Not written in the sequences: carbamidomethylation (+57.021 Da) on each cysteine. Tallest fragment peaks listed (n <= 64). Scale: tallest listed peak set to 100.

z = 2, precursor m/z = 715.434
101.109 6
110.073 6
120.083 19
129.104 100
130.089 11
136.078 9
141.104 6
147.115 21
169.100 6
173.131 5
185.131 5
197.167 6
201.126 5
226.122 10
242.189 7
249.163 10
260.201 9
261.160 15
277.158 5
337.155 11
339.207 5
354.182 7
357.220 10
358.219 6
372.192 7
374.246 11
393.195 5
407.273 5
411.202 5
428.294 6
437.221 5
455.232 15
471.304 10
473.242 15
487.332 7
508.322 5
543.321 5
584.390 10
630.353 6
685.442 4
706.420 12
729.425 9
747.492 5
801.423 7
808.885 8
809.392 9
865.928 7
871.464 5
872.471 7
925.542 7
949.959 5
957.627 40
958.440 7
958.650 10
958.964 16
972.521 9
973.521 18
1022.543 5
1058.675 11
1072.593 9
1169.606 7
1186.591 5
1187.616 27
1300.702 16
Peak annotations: 101.109: immonium K, 120.083: immonium F, 129.104: y1-H2O+, 130.089: y1-NH3+, 147.115: y1+, 261.160: y2+, 354.182: b3-H2O+, 357.220: y3-NH3+, 358.219: int PIF, 372.192: b3+, 374.246: y3+, 455.232: b4-H2O+, 471.304: int PIFL, 473.242: b4+, 487.332: y4+, 584.390: int PIFLI, 747.492: y6+, 957.627: y8+, 1058.675: y9+
Candidates, best first:
1) ENKTPIFLIINK (confidence 99%)
Theoretical neutral mass: 1428.8341 Da | Intensity explained: 48% | Backbone bonds with an ion: 7 of 11 | Protein's organism: Carnobacterium divergens | Precursor neutral mass: 1428.853 Da

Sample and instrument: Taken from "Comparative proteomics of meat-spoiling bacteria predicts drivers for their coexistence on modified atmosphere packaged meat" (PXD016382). Experimental condition: material: bacterial cells; medium: meat simulation medium; time: exponential growth phase. Digestion: trypsin. Measured on Q Exactive HF-X (HCD).